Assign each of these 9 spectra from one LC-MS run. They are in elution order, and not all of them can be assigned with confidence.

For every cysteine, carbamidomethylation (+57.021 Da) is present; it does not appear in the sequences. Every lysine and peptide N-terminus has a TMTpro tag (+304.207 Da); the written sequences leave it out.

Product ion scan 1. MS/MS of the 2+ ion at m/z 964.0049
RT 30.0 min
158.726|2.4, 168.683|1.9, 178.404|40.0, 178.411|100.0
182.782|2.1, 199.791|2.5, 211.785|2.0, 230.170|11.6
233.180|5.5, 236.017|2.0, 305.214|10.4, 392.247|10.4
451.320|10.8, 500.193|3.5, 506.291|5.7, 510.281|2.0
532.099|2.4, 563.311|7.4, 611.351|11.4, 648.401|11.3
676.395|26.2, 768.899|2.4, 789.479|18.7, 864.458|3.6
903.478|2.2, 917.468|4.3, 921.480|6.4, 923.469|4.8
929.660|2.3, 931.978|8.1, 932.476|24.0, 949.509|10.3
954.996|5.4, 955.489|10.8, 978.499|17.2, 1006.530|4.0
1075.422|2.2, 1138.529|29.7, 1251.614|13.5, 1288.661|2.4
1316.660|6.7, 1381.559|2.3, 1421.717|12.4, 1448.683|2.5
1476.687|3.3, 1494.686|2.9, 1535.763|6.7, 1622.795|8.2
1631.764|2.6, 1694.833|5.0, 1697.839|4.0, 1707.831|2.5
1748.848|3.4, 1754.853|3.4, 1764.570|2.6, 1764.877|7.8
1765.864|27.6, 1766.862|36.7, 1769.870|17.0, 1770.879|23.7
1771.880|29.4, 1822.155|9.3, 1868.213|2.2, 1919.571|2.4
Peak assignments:
  451.320 y1
  611.351 y2
  864.458 y5
  921.480 y6
  978.499 y7
  1138.529 y8
  1251.614 y9
  1421.717 y11
  1535.763 y12
  392.247 b1
  506.291 b2
  563.311 b3
  676.395 b4
  789.479 b5
  949.509 b6
  1006.530 b7
  1316.660 b11
  1476.687 b12
  932.476 b6-NH3
  648.401 a4
  1288.661 a11
  954.996 precursor-H2O 2+
  955.489 precursor-NH3 2+
  305.214 whole tag
Putative peptide: SNGLICGGN[-17.0265]GVCK
Probability: 70%
Not ruled out: n/a
Neutral mass: 1925.995 Da

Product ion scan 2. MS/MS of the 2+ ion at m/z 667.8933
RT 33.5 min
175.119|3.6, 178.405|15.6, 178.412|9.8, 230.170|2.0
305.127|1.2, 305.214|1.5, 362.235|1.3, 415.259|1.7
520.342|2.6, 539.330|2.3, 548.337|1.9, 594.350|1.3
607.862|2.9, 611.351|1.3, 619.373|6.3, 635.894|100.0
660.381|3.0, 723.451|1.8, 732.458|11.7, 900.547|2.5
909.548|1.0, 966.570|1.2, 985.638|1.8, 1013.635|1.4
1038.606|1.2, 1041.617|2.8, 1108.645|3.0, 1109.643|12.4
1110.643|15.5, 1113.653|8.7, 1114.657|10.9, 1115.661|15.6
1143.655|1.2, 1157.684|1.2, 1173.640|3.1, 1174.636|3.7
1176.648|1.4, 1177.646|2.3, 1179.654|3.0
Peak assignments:
  175.119 y1
  362.235 b1
  548.337 b3
  619.373 b4
  732.458 b5
  900.547 b7
  1013.635 b8
  305.127 y2-NH3
  539.330 y5-CH4SO
  723.451 y7-CH4SO
  909.548 y9-CH4SO
  520.342 a3
  985.638 a8
  635.894 precursor-CH4SO 2+
  305.214 whole tag
Putative peptide: GSVALPAIM[+15.9949]R
Probability: 90%
Not ruled out: n/a
Organism: Homo sapiens; Neutral mass: 1333.772 Da

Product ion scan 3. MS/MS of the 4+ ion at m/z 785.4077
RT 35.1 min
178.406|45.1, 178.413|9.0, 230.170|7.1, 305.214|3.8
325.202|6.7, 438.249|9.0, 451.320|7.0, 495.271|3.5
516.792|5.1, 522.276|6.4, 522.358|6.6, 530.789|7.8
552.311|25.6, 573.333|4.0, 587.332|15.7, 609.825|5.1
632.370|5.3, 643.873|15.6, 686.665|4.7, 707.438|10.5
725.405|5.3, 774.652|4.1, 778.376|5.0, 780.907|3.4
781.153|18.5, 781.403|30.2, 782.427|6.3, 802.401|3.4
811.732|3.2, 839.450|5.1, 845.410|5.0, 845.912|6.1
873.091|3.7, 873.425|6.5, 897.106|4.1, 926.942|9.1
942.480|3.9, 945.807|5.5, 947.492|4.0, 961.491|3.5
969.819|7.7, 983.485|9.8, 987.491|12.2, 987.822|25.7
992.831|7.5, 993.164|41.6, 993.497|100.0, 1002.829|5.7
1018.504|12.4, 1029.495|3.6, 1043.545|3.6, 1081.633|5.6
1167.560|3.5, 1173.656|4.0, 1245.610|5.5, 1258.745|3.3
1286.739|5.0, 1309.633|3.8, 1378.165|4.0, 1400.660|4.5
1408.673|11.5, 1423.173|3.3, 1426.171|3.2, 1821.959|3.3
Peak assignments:
  451.320 y1
  522.358 y2
  707.438 y4
  1081.633 y7
  609.825 y8 2+
  845.410 y12 2+
  926.942 y13 2+
  983.485 y14 2+
  1245.610 y19 2+
  325.202 b3 2+
  438.249 b5 2+
  495.271 b6 2+
  530.789 b7 2+
  1173.656 b8
  587.332 b8 2+
  1286.739 b9
  643.873 b9 2+
  725.405 b10 2+
  782.427 b11 2+
  839.450 b12 2+
  1029.495 b15 2+
  632.370 b3-NH3
  1043.545 b7-NH3
  522.276 b7-NH3 2+
  1258.745 a9
  780.907 precursor-H2O 4+
  781.153 precursor-NH3 4+
  305.214 whole tag
  781.403 precursor-NH3 4+ iso1
  845.912 y12 2+ iso1
Putative peptide: TSRPENAIIYNNNEDFQVGQAK and a sodium ion in place of a proton (+21.982 Da), position not fixed by the fragments
Probability: 90%
Not ruled out: n/a
Organism: Homo sapiens; Neutral mass: 3137.602 Da

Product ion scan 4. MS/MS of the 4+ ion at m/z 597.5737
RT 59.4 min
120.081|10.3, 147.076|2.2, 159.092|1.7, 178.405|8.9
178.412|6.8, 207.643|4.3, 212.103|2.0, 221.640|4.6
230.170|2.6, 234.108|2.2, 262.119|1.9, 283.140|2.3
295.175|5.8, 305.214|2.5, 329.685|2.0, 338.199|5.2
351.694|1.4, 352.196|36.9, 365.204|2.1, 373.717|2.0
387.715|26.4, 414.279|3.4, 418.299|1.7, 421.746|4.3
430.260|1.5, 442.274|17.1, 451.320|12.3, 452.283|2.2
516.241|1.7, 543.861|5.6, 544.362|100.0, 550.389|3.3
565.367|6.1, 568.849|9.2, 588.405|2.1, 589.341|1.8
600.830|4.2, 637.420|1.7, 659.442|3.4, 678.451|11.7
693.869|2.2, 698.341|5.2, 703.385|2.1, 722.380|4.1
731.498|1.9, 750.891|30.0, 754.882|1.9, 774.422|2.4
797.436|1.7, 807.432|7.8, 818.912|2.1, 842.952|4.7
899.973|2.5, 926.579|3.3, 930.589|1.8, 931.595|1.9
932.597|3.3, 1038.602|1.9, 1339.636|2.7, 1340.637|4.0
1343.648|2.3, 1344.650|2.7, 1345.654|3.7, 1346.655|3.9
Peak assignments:
  451.320 y1
  550.389 y2
  637.420 y3
  600.830 y8 2+
  693.869 y9 2+
  722.380 y10 2+
  750.891 y11 2+
  807.432 y12 2+
  842.952 y13 2+
  899.973 y14 2+
  442.274 b1
  221.640 b1 2+
  589.341 b2
  295.175 b2 2+
  703.385 b3
  352.196 b3 2+
  774.422 b4
  387.715 b4 2+
  698.341 b10 2+
  754.882 b11 2+
  818.912 b12 2+
  414.279 a1
  262.119 internal FN
  120.081 immonium F
  159.092 immonium W
  305.214 whole tag
Putative peptide: HFNALGGWGELQNSVK with a sodium ion in place of a proton (+21.982 Da) (unlocalised)
Probability: 90%
Not ruled out: n/a
Organism: Homo sapiens; Neutral mass: 2386.266 Da

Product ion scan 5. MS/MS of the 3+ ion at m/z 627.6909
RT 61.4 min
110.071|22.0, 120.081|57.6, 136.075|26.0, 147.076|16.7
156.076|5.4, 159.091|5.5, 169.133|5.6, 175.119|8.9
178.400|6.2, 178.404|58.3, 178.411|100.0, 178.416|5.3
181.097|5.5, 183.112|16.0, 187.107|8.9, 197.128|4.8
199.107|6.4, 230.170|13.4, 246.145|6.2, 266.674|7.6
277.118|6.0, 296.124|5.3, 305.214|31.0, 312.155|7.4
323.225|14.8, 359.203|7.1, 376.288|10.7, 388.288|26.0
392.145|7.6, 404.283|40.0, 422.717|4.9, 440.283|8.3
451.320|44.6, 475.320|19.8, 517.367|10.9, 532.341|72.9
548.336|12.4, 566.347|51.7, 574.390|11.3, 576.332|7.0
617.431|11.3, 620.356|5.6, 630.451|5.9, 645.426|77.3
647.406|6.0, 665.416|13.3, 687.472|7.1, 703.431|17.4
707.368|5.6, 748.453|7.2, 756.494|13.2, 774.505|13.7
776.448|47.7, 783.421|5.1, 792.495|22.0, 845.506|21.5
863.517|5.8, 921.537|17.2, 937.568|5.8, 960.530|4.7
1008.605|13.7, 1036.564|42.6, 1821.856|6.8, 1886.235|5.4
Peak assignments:
  451.320 y1
  566.347 y2
  665.416 y3
  748.453 y4
  845.506 y5
  960.530 y6
  404.283 b1
  532.341 b2
  645.426 b3
  792.495 b4
  921.537 b5
  1036.564 b6
  548.336 y2-H2O
  647.406 y3-H2O
  376.288 a1
  617.431 a3
  181.097 internal PT[-18.0106]
  183.112 internal T[-18.0106]V
  277.118 internal FE
  296.124 internal DPT[-18.0106]
  392.145 internal FED
  120.081 immonium F
  305.214 whole tag
Putative peptide: VQLFEDPT[-18.0106]VDK
Probability: 90%
Not ruled out: n/a
Organism: Homo sapiens; Neutral mass: 1880.051 Da

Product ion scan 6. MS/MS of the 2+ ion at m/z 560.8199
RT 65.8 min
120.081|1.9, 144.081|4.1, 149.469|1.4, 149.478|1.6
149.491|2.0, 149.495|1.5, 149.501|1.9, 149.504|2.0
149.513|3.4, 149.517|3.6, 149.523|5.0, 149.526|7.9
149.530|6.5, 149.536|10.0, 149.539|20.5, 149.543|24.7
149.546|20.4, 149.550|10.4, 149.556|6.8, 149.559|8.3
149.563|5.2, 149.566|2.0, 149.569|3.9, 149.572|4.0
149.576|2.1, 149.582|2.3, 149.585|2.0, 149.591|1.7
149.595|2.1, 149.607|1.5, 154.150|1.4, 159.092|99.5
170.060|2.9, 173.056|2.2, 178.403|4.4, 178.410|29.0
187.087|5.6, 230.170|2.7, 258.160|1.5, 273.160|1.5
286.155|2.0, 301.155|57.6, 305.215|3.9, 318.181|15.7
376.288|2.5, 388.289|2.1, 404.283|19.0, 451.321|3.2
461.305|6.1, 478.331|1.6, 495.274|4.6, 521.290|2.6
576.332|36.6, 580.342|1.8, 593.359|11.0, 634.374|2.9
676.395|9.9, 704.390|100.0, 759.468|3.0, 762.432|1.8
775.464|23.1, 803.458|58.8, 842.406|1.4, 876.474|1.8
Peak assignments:
  318.181 y2
  404.283 b1
  461.305 b2
  576.332 b3
  704.390 b4
  803.458 b5
  376.288 a1
  676.395 a4
  775.464 a5
  173.056 internal GD
  258.160 internal VW-CO
  286.155 internal VW
  159.092 immonium W
  305.215 whole tag
Putative peptide: VGDQVWL
Probability: 90%
Not ruled out: n/a
Neutral mass: 1119.625 Da

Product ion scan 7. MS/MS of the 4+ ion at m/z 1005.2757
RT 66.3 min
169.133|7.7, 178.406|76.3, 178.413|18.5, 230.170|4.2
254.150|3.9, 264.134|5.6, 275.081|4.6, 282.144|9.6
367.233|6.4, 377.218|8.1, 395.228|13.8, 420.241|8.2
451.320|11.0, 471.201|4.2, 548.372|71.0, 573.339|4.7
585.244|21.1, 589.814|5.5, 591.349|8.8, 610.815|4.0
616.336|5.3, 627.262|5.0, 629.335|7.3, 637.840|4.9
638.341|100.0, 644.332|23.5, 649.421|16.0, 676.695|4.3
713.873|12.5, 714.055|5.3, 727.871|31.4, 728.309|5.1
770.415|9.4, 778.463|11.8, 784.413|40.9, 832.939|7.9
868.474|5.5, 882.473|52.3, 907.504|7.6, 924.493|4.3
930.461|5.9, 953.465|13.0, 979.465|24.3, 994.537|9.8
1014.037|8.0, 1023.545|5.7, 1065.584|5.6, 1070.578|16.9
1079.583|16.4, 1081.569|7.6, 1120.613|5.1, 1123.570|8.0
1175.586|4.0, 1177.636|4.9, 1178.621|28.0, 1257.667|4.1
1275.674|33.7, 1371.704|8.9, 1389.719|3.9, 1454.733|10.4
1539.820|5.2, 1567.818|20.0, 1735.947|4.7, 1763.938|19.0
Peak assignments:
  451.320 y1
  548.372 y2
  649.421 y3
  778.463 y4
  907.504 y5
  994.537 y6
  1081.569 y7
  1178.621 y8
  589.814 y8 2+
  1275.674 y9
  638.341 y9 2+
  1389.719 y10
  930.461 y15 2+
  420.241 b1
  644.332 b3
  953.465 b6
  1123.570 b8
  610.815 b9 2+
  1454.733 b11
  727.871 b11 2+
  1567.818 b12
  784.413 b12 2+
  832.939 b13 2+
  1763.938 b14
  882.473 b14 2+
  1079.583 b18 2+
  1177.636 b20 2+
  1371.704 b24 2+
  1257.667 y9-H2O
  629.335 y9-H2O 2+
  1014.037 b17-H2O 2+
  1070.578 b18-H2O 2+
  616.336 a3
  1539.820 a12
  1735.947 a14
  254.150 internal PVG
  264.134 internal PPS-H2O
  275.081 internal CN
  282.144 internal PPS
  367.233 internal IPVG
  395.228 internal PPSI
  471.201 internal PVGGC
  585.244 internal PVGGCN
  591.349 internal PVPPSI
  627.262 internal PPSSEE
Putative peptide: DSHPPDLGPPHIPVPPSIPVGGCNPPSSEETPK picked at isotope +1
Probability: 99%
Not ruled out: n/a
Organism: Homo sapiens; Neutral mass: 4017.074 Da (M+1 peak)

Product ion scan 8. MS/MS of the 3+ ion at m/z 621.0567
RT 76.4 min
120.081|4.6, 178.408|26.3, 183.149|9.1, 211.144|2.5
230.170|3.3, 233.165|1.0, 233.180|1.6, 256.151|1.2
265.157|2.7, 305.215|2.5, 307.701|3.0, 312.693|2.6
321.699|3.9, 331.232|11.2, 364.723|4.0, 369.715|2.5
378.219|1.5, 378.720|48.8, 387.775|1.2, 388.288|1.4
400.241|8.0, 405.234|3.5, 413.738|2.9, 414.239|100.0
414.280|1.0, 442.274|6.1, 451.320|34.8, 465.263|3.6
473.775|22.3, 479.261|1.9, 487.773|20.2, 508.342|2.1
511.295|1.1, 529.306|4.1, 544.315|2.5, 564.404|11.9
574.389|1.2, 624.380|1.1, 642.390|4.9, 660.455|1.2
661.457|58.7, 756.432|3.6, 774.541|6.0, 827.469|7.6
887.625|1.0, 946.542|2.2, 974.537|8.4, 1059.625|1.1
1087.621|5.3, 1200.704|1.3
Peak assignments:
  451.320 y1
  564.404 y2
  661.457 y3
  331.232 y3 2+
  774.541 y4
  387.775 y4 2+
  887.625 y5
  442.274 b1
  529.306 b2
  265.157 b2 2+
  642.390 b3
  321.699 b3 2+
  756.432 b4
  378.720 b4 2+
  827.469 b5
  414.239 b5 2+
  974.537 b6
  487.773 b6 2+
  1087.621 b7
  544.315 b7 2+
  1200.704 b8
  511.295 b2-H2O
  256.151 b2-H2O 2+
  624.380 b3-H2O
  312.693 b3-H2O 2+
  369.715 b4-H2O 2+
  405.234 b5-H2O 2+
  479.261 b6-NH3 2+
  414.280 a1
  946.542 a6
  1059.625 a7
  183.149 internal LP-CO
  211.144 internal LP
  120.081 immonium F
  305.215 whole tag
Putative peptide: HSLNAFLLPIK
Probability: 99%
Not ruled out: n/a
Organism: Homo sapiens; Neutral mass: 1860.148 Da

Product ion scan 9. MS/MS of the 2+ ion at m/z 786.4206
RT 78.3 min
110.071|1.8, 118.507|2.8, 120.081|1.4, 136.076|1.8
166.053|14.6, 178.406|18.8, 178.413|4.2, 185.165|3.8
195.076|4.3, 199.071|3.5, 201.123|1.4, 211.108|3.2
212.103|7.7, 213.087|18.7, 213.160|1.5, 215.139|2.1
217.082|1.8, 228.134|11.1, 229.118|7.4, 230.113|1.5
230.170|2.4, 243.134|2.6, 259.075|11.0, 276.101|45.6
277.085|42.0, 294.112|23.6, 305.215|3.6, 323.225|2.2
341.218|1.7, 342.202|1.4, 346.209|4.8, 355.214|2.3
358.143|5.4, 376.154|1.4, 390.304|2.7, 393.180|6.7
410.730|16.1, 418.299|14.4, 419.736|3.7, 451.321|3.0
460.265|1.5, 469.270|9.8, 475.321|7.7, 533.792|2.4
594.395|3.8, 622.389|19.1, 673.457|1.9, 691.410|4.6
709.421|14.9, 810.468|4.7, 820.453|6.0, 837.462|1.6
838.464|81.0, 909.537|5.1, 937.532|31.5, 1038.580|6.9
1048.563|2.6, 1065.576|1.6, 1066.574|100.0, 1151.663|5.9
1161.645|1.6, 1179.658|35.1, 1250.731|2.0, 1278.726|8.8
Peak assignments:
  166.053 y1
  294.112 y2
  393.180 y3
  418.299 b1
  475.321 b2
  622.389 b3
  709.421 b4
  838.464 b5
  937.532 b6
  1066.574 b7
  1179.658 b8
  1278.726 b9
  230.113 y2-CH4SO
  276.101 y2-H2O
  277.085 y2-NH3
  376.154 y3-NH3
  691.410 b4-H2O
  820.453 b5-H2O
  1048.563 b7-H2O
  1161.645 b8-H2O
  390.304 a1
  594.395 a3
  810.468 a5
  909.537 a6
  1038.580 a7
  1151.663 a8
  1250.731 a9
  185.165 internal LV-CO
  199.071 internal SE-H2O
  201.123 internal EV-CO
  211.108 internal EV-H2O
  213.160 internal LV
  215.139 internal EL-CO
  217.082 internal SE
  228.134 internal VQ
  229.118 internal EV
  243.134 internal EL
  341.218 internal LVQ
  342.202 internal VEL
  120.081 immonium F
  305.215 whole tag
Putative peptide: LGFSEVELVQM[+15.9949]
Probability: 99%
Not ruled out: n/a
Organism: Homo sapiens; Neutral mass: 1570.827 Da

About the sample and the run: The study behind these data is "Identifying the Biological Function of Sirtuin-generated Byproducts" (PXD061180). Taxonomy: Homo sapiens. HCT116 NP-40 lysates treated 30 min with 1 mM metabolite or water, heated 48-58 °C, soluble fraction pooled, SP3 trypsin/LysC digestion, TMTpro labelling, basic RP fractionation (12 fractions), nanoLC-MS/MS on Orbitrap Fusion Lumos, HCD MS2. Sample details: strain: HCT116; material: cell lysate; extract: soluble fraction after 48-58 °C heat gradient; multiplexed treatments: water control, O-acetyl-ADP-ribose, ADP-ribose, nicotinamide, NAD, AMP (1 mM each). The sample was digested using trypsin. The instrument was Orbitrap Fusion Lumos, and the fragmentation method was HCD.